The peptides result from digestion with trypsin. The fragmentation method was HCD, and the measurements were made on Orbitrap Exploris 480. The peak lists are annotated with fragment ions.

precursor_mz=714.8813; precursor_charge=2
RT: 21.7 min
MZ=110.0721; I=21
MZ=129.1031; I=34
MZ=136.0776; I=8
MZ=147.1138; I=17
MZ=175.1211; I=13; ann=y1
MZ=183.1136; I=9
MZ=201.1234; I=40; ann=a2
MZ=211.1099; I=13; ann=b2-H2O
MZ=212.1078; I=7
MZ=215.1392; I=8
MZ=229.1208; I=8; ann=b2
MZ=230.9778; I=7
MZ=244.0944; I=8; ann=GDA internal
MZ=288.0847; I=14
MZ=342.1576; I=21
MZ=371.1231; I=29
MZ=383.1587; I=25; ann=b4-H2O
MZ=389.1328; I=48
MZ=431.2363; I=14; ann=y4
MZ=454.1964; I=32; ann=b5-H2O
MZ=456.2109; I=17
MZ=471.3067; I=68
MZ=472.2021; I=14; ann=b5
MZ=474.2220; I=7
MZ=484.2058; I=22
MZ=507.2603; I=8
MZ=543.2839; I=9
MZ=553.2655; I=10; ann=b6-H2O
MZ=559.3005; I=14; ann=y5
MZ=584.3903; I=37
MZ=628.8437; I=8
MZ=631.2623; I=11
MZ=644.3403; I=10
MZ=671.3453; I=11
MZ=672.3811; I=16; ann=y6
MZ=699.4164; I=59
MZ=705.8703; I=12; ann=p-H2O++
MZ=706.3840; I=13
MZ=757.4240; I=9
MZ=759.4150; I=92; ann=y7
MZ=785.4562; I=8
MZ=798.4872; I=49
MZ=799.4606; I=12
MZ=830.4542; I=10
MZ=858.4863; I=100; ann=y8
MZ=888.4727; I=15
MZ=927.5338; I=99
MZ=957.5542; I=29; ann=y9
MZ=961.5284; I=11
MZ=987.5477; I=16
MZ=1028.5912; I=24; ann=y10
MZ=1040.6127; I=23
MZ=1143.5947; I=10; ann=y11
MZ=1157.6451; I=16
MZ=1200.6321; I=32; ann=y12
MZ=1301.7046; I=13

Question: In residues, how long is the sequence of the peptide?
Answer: A total of 14 residues.

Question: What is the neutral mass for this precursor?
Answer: Taking the proton mass 1.00728 off the m/z and then multiplying by 2 gives 1427.748 Da.

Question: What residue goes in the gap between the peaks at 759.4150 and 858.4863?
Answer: Taking the difference yields 99.0713, in agreement with valine (V), residue mass 99.0684.

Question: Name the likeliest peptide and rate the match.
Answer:
- EVGDAVVSIQGQAR: 0.99

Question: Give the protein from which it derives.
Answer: Chemotaxis protein (C3Y92_13255, A0A4P6HLV4, Solidesulfovibrio carbinolicus), residues 453 to 466.

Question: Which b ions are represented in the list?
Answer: b2 and b5.